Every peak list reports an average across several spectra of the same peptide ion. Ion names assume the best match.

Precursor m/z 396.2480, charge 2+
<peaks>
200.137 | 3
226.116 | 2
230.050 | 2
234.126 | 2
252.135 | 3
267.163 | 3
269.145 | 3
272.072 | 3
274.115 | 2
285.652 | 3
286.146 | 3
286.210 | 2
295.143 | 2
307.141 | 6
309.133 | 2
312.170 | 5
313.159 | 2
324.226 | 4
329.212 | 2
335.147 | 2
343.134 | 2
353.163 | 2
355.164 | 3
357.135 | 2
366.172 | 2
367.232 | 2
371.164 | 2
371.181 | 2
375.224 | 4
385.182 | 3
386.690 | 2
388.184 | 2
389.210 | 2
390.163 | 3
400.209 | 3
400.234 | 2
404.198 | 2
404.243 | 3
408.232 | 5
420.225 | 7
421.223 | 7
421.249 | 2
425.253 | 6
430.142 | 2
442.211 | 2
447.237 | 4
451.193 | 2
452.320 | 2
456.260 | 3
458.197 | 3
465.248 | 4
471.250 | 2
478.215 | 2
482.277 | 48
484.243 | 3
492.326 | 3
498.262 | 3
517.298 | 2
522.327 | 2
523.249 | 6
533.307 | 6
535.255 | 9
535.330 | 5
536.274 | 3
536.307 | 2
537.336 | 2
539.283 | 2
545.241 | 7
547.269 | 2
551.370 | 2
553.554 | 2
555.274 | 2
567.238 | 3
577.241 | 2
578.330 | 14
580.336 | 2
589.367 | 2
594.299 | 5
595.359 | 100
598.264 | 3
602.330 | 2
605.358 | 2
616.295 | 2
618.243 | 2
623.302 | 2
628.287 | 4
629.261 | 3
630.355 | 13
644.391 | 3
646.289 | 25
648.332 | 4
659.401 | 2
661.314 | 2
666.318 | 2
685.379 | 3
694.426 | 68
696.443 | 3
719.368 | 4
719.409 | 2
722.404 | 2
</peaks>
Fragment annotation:
295.143 → y2-17
312.170 → y2
367.232 → b4
408.232 → y3-17
421.249 → int LGIH
425.253 → y3
465.248 → y4-17
482.277 → y4
578.330 → y5-17
595.359 → y5
694.426 → y6
Putative IDs: {"PVLGIHR": "98%"}
PTMs: none
Backbone bonds with an ion: 5 of 6
Order taken from the database: H6-R7

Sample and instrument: Organism of origin: Zea mays. Fragmentation by CID.